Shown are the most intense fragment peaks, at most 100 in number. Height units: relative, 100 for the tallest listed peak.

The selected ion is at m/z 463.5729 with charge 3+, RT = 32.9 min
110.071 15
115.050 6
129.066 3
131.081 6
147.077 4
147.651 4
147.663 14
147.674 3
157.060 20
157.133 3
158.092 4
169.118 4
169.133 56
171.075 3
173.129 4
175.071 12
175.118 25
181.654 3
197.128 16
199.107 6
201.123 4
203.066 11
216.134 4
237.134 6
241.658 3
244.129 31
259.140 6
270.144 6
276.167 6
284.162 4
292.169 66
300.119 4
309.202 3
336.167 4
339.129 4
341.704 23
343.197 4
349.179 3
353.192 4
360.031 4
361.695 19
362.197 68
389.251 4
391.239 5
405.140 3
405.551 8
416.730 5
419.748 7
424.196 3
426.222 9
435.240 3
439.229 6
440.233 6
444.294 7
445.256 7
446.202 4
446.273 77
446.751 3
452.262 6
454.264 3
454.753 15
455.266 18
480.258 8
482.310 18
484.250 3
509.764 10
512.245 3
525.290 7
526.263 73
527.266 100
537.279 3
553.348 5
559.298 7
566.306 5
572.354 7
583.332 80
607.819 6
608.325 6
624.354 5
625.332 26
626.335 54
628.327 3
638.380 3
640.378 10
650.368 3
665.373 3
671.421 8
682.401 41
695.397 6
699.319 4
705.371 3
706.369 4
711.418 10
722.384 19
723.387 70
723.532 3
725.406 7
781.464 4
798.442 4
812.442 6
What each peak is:
H immonium: 110.07
a2+: 147.08
b2-H2O+: 157.06
y1-NH3+: 158.09
b2+: 175.07
y1+: 175.12
a3+: 244.13
y11+++: 405.55
y7++: 416.73
y9++: 509.76
y10++: 559.30
y11++: 607.82
y11++ isotope: 608.33
y5+: 624.35
y6+: 695.40
Candidate: SSPVADHAQALHR
Probability: 0.90
Mods: none; Calculated mass: 1387.6957 Da; Mass error: +0.9 ppm; Cleavages seen: 7 of 12; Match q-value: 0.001; Protein: Acetate kinase (ackA, P9WQH1); Neutral mass: 1387.697 Da; Order not shown by the fragments: A5-D6, Q9-H12
Likely interfering peptide: SDPVSYTR (2+, m/z 462.73): b2+ 203.07, y2+ 276.17, b3+ 300.12, y3+ 439.23, y4+ 526.26, y5+ 625.33, y6+ 722.38

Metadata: Material from Mycobacterium tuberculosis H37Rv was analysed. Peptides were produced with trypsin as the protease. These spectra were measured on Orbitrap Eclipse.